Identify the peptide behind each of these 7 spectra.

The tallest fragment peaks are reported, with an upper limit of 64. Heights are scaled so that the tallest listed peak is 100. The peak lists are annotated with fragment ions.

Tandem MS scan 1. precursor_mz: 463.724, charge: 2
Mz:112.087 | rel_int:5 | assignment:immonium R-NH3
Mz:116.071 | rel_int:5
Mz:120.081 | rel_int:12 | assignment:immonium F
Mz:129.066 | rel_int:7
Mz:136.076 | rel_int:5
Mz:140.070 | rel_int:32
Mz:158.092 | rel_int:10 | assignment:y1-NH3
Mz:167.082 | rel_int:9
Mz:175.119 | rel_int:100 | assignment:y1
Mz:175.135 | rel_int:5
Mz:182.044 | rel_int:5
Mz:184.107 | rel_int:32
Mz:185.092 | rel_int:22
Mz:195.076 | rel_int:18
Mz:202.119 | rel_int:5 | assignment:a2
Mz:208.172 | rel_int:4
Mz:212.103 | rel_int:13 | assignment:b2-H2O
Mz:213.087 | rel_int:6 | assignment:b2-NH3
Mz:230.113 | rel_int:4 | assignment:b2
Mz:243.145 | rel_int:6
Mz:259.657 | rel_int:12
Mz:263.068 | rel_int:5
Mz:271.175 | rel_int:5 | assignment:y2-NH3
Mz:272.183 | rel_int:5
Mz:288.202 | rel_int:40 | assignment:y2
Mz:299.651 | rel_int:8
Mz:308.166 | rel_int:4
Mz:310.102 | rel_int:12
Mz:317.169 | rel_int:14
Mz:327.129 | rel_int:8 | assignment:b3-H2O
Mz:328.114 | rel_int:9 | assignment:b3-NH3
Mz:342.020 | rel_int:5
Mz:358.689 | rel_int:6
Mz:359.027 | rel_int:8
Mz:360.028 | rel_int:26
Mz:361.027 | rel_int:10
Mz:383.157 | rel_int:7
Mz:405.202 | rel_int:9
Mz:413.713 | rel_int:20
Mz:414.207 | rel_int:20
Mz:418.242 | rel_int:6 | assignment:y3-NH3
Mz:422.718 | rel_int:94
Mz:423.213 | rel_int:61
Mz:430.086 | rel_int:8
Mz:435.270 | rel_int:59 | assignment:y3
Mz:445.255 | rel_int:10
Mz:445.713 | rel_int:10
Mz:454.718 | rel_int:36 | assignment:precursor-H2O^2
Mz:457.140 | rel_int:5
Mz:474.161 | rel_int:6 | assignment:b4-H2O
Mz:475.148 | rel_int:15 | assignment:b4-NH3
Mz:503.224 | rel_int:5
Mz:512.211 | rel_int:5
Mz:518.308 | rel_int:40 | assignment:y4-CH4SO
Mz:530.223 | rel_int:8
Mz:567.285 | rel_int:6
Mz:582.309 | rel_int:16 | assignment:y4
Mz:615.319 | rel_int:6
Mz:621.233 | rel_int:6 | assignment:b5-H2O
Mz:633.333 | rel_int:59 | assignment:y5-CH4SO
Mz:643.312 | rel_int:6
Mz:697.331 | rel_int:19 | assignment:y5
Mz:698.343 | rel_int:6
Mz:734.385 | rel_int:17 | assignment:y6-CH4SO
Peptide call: QTDM[Oxidation]FIR, probability 99%

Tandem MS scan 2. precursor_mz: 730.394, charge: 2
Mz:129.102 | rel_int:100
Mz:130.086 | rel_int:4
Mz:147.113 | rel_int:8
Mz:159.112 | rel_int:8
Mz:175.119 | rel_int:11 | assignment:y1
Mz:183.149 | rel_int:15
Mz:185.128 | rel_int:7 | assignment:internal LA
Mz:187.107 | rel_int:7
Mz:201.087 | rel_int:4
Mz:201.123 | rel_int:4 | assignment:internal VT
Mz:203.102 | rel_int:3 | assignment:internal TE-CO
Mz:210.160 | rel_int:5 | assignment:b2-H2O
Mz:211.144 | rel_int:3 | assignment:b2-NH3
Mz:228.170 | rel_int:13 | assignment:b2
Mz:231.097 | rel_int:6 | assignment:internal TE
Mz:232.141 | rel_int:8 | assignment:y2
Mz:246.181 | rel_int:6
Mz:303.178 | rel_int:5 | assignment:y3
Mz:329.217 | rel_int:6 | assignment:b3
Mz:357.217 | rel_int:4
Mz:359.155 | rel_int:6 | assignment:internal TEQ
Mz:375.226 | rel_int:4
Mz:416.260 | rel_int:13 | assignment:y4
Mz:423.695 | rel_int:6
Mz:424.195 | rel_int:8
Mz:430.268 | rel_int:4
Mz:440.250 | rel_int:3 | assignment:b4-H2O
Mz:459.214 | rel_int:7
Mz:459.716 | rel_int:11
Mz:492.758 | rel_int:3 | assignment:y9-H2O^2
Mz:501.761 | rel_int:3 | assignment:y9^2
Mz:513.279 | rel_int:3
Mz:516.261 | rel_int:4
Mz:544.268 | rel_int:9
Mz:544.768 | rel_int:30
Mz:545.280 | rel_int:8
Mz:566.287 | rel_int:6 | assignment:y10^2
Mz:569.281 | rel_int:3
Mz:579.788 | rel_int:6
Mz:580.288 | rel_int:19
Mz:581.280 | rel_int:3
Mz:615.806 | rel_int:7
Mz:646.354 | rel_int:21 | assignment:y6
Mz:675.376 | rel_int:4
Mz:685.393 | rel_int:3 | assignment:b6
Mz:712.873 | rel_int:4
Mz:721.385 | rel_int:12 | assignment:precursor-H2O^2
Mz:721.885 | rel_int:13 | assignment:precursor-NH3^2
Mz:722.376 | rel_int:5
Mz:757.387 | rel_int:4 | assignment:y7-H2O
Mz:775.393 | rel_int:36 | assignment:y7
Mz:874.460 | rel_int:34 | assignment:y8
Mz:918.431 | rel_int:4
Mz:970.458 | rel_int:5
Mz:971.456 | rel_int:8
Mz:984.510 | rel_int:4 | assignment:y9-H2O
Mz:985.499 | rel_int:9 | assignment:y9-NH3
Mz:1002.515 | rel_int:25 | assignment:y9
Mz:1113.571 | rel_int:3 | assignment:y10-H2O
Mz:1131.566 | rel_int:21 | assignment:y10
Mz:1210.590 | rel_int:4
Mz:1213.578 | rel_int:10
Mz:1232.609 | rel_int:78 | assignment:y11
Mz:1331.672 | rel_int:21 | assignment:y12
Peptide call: KVTEQVETELAGR, probability 99%

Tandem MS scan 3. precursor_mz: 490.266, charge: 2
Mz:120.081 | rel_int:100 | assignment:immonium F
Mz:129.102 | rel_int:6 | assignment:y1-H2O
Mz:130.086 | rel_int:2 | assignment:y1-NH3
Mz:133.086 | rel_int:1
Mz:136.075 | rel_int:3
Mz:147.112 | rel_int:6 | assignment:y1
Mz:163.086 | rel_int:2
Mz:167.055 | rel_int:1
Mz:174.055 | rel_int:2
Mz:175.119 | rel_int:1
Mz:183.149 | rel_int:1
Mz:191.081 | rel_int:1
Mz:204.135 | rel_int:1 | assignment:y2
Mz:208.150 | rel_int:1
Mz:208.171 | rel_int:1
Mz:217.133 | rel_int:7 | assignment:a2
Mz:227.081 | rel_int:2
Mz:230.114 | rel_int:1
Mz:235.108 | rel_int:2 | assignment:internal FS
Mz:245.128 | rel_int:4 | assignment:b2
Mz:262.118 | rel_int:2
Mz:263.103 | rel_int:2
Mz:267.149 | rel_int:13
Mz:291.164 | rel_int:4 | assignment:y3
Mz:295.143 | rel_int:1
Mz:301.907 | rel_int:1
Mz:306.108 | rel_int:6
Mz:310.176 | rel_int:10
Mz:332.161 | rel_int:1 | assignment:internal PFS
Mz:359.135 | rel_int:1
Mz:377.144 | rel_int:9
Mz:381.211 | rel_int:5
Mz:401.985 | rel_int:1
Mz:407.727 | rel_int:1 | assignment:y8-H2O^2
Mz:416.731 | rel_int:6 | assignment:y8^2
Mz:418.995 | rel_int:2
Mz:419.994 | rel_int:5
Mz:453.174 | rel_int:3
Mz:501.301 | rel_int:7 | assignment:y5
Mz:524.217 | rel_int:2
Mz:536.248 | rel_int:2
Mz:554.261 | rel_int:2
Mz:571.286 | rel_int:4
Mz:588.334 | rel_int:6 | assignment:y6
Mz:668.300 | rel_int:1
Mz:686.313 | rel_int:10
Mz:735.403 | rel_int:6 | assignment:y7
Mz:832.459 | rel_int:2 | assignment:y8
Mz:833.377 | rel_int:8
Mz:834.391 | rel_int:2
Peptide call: FPFSPLSGK, probability 99%

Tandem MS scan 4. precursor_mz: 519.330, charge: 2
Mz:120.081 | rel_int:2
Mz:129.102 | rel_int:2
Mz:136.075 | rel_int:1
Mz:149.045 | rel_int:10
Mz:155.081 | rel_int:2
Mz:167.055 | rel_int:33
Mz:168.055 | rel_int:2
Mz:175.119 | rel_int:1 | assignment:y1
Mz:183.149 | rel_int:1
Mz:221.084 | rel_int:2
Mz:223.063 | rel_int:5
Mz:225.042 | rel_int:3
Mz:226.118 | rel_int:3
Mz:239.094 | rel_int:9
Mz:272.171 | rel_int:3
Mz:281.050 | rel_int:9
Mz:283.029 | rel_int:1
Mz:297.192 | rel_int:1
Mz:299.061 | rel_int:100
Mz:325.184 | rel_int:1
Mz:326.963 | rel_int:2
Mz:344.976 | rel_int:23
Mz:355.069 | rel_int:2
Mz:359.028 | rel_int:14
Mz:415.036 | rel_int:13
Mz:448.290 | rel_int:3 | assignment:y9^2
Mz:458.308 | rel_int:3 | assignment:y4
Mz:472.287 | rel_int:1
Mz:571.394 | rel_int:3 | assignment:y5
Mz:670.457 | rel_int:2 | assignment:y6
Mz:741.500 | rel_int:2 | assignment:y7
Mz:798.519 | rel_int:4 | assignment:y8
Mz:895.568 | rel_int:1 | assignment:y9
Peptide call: AAPGAVLGLLR, probability 90%

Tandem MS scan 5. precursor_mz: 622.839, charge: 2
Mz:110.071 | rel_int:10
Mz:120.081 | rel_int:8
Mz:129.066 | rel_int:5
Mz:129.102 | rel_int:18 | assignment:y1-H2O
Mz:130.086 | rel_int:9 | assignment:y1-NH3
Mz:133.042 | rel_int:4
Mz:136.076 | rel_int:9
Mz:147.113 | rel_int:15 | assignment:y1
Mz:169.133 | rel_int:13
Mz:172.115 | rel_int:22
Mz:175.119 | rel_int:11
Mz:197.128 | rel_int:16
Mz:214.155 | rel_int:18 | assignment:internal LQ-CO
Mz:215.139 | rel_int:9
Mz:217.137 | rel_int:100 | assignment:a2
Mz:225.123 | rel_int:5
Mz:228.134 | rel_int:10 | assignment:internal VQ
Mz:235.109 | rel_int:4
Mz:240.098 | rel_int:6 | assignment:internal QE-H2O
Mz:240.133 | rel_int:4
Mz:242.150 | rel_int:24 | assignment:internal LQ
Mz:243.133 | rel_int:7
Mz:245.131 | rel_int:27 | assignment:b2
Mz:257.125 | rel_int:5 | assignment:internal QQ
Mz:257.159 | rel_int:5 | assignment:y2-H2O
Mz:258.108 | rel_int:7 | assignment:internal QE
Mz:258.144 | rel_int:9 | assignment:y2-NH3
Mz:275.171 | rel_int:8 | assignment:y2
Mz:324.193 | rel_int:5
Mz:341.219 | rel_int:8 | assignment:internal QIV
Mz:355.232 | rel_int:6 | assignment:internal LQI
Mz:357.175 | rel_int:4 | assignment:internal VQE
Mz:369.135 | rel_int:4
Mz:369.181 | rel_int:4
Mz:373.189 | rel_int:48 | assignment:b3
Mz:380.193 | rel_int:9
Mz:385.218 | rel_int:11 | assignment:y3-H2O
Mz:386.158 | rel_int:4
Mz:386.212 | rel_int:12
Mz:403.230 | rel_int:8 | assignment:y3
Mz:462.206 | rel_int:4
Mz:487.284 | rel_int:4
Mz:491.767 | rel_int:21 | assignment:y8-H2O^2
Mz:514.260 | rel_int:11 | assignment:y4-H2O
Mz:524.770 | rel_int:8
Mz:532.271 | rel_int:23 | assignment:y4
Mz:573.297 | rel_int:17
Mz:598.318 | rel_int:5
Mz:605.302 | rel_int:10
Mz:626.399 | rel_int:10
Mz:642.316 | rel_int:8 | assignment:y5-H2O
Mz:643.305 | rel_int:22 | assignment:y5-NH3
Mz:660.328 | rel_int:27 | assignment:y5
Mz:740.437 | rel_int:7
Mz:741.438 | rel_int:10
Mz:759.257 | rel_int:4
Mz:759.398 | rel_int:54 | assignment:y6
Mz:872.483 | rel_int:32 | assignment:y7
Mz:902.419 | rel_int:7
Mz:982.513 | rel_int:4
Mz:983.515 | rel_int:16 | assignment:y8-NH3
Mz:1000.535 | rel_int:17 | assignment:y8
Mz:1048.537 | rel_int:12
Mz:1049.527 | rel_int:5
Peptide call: MLQIVQEQQK, probability 99%

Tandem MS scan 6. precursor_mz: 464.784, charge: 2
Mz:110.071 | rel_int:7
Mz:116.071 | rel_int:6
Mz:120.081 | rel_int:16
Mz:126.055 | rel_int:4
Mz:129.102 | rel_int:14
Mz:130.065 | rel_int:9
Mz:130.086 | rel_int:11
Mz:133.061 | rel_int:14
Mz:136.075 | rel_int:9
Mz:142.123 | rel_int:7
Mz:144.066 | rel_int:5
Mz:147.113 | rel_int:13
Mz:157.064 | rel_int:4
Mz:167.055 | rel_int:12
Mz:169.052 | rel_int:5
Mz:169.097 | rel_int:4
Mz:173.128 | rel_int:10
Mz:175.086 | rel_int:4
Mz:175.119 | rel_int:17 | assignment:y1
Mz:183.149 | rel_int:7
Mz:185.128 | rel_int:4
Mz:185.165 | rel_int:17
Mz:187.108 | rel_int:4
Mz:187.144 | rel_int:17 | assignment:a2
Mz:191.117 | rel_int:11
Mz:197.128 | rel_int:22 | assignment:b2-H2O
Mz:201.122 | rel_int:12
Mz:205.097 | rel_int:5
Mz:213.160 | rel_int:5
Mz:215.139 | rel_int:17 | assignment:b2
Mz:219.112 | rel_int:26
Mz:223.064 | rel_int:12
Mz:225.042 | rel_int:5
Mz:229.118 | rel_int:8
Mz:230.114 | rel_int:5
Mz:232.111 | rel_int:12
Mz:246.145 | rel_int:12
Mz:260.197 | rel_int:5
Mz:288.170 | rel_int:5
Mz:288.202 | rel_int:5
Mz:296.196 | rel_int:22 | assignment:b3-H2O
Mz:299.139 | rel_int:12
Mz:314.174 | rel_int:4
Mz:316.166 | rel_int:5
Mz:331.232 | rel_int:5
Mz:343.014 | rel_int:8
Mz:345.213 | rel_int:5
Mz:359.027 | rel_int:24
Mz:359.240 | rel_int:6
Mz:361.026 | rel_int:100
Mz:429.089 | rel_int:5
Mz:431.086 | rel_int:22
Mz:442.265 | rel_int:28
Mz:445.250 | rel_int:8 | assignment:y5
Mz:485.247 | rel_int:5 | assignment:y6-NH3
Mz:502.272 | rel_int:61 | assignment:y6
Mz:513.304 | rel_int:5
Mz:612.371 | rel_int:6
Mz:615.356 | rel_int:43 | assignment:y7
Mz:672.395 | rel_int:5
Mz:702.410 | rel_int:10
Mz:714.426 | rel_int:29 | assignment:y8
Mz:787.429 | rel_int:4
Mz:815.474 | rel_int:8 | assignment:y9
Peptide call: LTVLGGGGVR, probability 99%

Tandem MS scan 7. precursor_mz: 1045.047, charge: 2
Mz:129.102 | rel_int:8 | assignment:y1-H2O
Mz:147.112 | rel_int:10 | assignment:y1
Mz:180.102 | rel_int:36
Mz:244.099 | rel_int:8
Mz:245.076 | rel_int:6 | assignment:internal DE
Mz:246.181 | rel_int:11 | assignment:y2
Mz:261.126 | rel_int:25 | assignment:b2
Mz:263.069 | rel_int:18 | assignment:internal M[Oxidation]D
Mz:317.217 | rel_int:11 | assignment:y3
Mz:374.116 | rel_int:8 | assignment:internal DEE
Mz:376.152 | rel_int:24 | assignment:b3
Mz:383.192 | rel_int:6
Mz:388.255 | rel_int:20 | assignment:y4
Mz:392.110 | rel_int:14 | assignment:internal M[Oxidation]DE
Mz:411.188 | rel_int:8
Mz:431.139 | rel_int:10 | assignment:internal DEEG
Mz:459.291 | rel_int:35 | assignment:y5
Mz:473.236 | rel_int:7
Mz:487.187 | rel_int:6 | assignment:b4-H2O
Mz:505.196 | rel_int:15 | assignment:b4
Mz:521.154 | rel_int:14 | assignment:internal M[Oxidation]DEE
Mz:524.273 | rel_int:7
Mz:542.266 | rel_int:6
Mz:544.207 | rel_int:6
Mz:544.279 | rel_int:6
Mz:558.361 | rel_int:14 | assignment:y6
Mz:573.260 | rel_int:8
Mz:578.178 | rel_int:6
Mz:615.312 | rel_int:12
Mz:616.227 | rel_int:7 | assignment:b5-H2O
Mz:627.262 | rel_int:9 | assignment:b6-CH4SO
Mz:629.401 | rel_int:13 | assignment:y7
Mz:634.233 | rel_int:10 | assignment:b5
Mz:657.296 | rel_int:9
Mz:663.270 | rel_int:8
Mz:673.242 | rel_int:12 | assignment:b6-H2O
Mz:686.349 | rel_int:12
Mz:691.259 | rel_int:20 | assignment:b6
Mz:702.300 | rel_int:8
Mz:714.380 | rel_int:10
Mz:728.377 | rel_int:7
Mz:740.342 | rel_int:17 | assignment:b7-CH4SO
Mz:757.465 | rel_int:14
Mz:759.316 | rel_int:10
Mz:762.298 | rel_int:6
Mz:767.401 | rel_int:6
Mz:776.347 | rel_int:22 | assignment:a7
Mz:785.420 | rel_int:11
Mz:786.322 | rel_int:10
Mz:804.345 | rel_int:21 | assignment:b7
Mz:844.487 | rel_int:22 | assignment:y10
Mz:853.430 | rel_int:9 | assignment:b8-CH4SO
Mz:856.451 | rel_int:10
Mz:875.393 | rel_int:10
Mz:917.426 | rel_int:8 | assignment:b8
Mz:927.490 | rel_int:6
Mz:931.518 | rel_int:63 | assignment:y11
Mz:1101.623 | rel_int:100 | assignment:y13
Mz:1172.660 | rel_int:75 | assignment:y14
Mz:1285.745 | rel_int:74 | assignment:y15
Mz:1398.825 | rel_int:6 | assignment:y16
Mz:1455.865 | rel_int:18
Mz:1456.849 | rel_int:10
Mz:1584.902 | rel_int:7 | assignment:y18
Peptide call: LM[Oxidation]DEEGILAGISSGAAVAAAVK, probability 99%

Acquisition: The proteins had been digested by trypsin. The mass spectrometer used was Q Exactive, with HCD as the fragmentation method.